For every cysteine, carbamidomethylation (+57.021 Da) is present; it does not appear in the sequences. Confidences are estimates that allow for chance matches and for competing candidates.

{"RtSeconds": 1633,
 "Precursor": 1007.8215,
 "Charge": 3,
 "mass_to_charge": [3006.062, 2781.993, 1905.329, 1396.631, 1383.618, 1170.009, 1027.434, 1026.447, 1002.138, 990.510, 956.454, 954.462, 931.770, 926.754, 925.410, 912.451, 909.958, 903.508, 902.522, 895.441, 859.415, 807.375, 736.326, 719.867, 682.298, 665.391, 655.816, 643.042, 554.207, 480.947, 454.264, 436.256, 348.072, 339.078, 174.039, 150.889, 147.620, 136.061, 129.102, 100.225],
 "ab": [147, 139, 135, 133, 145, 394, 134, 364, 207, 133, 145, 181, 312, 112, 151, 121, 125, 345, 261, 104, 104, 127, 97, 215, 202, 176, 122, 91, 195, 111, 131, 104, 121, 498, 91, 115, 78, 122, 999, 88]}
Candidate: KTPVKEPNSENVDISSGGGVTGWKSKCC (90%)
Modifications: only the fixed ones
Chemical formula: C126H205N37O45S2
Monoisotopic mass: 3020.4332 Da
Precursor error: +3.1 ppm
Share of listed intensity explained: 39%
Cleavages seen: 10 of 27
From protein: Ras-related protein Rab-10 (RAB10, P61026)
Precursor neutral mass: 3020.443 Da
Order not fixed by the main ion series: K1-T2, P3-E6, P7-E10, N11-D13, I14-S15, S16-V20, G22-W23, S25-K26
Assignments: 339.078 y2+ +CC; 554.207 y4+ +SK; 682.298 y5+ +K; 925.410 y7+ +GW; 1026.447 y8+ +T; 1383.618 y13+; 956.454 y18++; 1170.009 y22++; 1396.631 y26++; 719.867 b13++; 665.391 b6-H2O+; 1002.138 precursor-NH3+++; 454.264 internal-PVKE

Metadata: Derived from Homo sapiens. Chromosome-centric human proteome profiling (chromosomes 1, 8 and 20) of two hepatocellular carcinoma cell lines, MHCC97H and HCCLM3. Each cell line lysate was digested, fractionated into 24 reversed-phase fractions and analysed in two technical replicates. Sample conditions: run type: fraction series; strain: MHCC97H; material: cells; health: hepatocellular carcinoma; method: Q Exactive, data-dependent LC-MS/MS. The fragmentation method was HCD.